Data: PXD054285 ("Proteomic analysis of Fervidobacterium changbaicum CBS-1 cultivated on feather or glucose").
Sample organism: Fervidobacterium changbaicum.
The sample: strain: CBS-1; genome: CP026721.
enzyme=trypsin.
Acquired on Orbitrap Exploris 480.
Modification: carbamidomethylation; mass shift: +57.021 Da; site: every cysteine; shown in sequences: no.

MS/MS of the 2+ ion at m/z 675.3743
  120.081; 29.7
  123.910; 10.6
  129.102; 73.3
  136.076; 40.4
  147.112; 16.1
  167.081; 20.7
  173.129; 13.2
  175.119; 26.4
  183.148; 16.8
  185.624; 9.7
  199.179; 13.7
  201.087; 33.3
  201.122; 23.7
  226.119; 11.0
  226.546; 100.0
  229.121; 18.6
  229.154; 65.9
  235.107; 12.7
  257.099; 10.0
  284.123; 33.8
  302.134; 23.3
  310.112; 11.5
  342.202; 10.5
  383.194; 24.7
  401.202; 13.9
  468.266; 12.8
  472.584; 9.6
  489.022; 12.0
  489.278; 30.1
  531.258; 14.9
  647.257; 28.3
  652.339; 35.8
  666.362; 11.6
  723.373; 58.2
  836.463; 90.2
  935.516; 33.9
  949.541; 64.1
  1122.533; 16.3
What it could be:
1. AETVIIAYGSVAR, 0.99
Modified residues: none; Calculated mass: 1348.7351 Da; Explained intensity: 50%; Bond coverage: 8 of 12; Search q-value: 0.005; Protein's organism: Fervidobacterium changbaicum; Measured neutral mass: 1348.734 Da; Residues the ladder does not order: A1-E2, G9-A12
Annotated peaks: 136.076 [imm. Y]; 173.129 [internal-TV-28]; 175.119 [y1]; 201.087 [b2]; 201.122 [internal-TV]; 235.107 [internal-AY]; 284.123 [b3-18]; 302.134 [b3]; 383.194 [b4-18]; 401.202 [b4]; 489.278 [y5]; 652.339 [y6]; 666.362 [parent-18^2]; 723.373 [y7]; 836.463 [y8]; 949.541 [y9]